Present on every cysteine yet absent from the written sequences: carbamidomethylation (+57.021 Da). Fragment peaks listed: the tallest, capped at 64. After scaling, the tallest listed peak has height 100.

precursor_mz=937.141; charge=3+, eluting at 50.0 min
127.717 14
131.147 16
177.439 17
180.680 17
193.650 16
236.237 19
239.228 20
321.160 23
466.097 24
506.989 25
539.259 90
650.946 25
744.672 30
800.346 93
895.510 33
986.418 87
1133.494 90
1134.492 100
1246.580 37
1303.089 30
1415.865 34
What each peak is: [(539.259, "y4"), (800.346, "y6"), (986.418, "y7"), (1133.494, "y8"), (1246.580, "y9"), (895.510, "b8"), (1134.492, "y8+i")]
Call: RQQIGNVVNQANLQLFWNM[Oxidation]YNSR [0.90]
Chemical formula: C122H189N39O36S; Calculated monoisotopic mass: 2808.3878 Da; Share of listed intensity explained: 63%; Bond coverage: 6 of 22; Taxon: Homo sapiens; Observed mass: 2808.401 Da

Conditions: The sample was prepared from Homo sapiens. Ions fragmented via HCD.